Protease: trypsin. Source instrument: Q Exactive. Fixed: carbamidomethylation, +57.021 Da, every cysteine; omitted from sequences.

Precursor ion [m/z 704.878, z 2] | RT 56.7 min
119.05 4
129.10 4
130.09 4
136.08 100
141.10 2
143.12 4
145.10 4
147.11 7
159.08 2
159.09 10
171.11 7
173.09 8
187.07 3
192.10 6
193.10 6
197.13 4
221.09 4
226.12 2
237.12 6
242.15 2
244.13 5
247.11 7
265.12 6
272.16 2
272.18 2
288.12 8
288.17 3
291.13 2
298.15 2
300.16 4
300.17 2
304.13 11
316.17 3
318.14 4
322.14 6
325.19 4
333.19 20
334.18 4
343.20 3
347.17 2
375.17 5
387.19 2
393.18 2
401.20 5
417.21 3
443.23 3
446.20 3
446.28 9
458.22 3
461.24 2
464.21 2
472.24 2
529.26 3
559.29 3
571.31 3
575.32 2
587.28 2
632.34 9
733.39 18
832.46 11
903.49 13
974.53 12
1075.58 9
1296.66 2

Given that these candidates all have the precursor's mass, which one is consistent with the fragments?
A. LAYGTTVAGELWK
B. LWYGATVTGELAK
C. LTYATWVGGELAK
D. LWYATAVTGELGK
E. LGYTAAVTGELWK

The answer is E, LGYTAAVTGELWK.

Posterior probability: 99%
Annotated peaks: 129.10 = y1-H2O; 130.09 = y1-NH3; 136.08 = immonium Y; 143.12 = a2; 145.10 = internal TA-CO; 147.11 = y1; 159.08 = internal TG; 159.09 = immonium W; 171.11 = b2; 173.09 = internal TA; 187.07 = internal GE; 193.10 = internal GY-CO; 221.09 = internal GY; 226.12 = internal TAA-H2O; 237.12 = internal YT-CO; 242.15 = internal AAV; 244.13 = internal TAA; 247.11 = internal YT-H2O; 265.12 = internal YT; 272.16 = internal AVT; 272.18 = internal LW-CO; 288.12 = internal TGE; 300.16 = internal GEL; 300.17 = internal LW; 304.13 = internal GYT-H2O; 316.17 = b3-H2O; 322.14 = internal GYT; 333.19 = y2; 334.18 = b3; 343.20 = internal TAAV; 387.19 = internal VTGE; 393.18 = internal GYTA; 401.20 = internal TGEL; 417.21 = b4-H2O; 446.28 = y3; 559.29 = b6-H2O; 575.32 = y4; 632.34 = y5; 733.39 = y6; 832.46 = y7; 903.49 = y8; 974.53 = y9; 1075.58 = y10